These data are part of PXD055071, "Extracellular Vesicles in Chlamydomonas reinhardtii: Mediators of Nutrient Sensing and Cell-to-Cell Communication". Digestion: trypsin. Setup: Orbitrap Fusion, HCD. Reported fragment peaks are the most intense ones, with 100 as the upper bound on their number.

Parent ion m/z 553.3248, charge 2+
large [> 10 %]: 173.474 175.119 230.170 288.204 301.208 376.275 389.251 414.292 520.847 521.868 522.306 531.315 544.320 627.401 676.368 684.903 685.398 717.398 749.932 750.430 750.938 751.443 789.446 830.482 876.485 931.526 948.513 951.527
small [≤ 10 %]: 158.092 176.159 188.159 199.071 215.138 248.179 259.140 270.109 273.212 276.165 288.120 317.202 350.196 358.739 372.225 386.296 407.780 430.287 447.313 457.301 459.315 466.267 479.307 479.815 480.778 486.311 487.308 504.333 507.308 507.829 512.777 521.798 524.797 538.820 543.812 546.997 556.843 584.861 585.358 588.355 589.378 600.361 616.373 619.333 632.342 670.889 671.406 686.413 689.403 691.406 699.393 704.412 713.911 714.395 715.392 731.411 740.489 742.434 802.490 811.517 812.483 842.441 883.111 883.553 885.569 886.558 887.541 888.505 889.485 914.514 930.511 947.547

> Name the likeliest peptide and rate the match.
[TMT6plex]-SIGTELTR
ID confidence: very strong, 99%

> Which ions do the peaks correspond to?
158.092 → y1-NH3
175.119 → y1
230.170 → whole tag
259.140 → y2-NH3
270.109 → int(GTE-H2O)
276.165 → y2
288.120 → int(GTE)
317.202 → b1
372.225 → y3-NH3
389.251 → y3
430.287 → b2
459.315 → a3
487.308 → b3
544.320 → precursor-H2O^2
588.355 → b4
676.368 → y6
689.403 → a5
699.393 → b5-H2O
717.398 → b5
789.446 → y7
802.490 → a6
830.482 → b6
931.526 → b7

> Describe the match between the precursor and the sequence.
Calculation gives m/z 553.3244, hence an error of +0.8 ppm.

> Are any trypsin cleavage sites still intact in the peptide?
Zero.

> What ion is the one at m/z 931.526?
The peak at m/z 931.526 is b7: the first 7 residues (SIGTELT), charge 1+.

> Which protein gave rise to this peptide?
V-type proton ATPase subunit (CHLRE_03g176250v5, A8IDY0), residues 227 to 234.